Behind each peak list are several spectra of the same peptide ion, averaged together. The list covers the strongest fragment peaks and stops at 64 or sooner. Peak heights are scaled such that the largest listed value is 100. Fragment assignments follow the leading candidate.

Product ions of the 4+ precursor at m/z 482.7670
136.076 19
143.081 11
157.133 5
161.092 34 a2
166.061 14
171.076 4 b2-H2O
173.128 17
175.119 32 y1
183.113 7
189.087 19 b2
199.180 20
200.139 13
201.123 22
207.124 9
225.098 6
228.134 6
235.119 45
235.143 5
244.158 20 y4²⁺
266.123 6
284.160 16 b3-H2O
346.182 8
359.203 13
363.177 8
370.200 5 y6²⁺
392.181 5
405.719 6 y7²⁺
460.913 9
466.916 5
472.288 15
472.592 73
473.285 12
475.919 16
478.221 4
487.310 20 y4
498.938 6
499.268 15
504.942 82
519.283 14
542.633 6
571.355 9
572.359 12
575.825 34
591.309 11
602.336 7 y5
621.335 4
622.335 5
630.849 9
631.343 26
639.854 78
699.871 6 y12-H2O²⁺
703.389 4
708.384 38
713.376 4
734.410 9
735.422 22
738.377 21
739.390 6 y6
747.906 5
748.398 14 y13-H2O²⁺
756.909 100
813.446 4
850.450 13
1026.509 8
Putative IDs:
1. TSLIPHQLN[+0.9840]IAHDVGRR: toss-up, 55%
2. TSLIPHQ[+0.9840]LNIAHDVGRR: long shot, 35%
Localization is not certain.
Organism: Escherichia coli

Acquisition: The sample originates from Escherichia coli. Tandem mass spectra were obtained by HCD.